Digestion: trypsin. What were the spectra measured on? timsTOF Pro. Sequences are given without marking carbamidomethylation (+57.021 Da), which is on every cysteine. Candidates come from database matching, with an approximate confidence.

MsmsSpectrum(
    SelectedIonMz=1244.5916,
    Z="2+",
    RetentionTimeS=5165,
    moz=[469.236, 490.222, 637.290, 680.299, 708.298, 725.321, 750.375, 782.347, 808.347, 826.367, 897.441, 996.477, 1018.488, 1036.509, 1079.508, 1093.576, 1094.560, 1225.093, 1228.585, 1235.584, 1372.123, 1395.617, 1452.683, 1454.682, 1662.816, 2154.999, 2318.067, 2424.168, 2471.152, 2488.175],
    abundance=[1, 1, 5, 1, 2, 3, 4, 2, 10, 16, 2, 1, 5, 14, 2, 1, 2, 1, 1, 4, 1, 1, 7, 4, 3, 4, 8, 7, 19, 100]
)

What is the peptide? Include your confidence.
AVYYNNTPIPDM[+15.9949]PVFLFEGER (prob. 99%)

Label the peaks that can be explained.
  2488.18 prec
  826.37 b7
  1036.51 b9
  808.35 b7-H2O
  2318.07 y19
  1452.68 y12
  1018.49 b9-H2O
  637.29 y5
  750.38 y6
  1235.58 prec-H2O^2
  2155.00 y18
  1662.82 y14
  725.32 b6
  897.44 y7
  708.30 b6-NH3
  996.48 y17^2
  1093.58 y9
  1395.62 b12
  490.22 y4